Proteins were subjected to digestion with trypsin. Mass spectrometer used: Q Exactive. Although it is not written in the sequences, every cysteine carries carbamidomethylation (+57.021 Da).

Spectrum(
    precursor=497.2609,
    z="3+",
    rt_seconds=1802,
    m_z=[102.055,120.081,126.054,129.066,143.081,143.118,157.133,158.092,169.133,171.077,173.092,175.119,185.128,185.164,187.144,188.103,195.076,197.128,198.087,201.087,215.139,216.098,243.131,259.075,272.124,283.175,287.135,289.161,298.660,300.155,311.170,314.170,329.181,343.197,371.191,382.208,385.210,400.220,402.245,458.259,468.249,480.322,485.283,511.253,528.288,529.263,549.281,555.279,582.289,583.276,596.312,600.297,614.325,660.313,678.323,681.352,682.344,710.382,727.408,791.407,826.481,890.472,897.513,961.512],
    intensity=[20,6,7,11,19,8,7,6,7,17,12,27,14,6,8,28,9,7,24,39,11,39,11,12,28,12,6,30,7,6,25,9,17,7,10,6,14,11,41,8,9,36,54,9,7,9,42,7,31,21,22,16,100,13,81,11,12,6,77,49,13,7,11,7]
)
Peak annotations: 175.119 = y1, 289.161 = y2, 402.245 = y3, 549.281 = y4, 678.323 = y5, 791.407 = y6, 890.472 = y7, 961.512 = y8, 216.098 = b2, 329.181 = b3, 400.220 = b4, 529.263 = b5, 600.297 = b6, 158.092 = y1-NH3, 485.283 = y4-CH4SO, 614.325 = y5-CH4SO, 660.313 = y5-H2O, 727.408 = y6-CH4SO, 826.481 = y7-CH4SO, 897.513 = y8-CH4SO, 198.087 = b2-H2O, 311.170 = b3-H2O, 382.208 = b4-H2O, 511.253 = b5-H2O, 582.289 = b6-H2O, 583.276 = b6-NH3, 681.352 = b7-H2O, 682.344 = b7-NH3, 188.103 = a2, 157.133 = int(IA-CO), 173.092 = int(AE-CO), 185.128 = int(IA), 187.144 = int(TI-CO), 197.128 = int(TI-H2O), 201.087 = int(AE), 215.139 = int(TI), 243.131 = int(IE), 272.124 = int(AEA), 300.155 = int(EAV), 314.170 = int(IAE), 371.191 = int(AEAV), 385.210 = int(IAEA), 102.055 = imm E
Putative peptide: NTIAEAVIEM[+15.9949]INR (prob. 99%)
Modified residues: oxidation on M10 | Mass error: +0.2 ppm | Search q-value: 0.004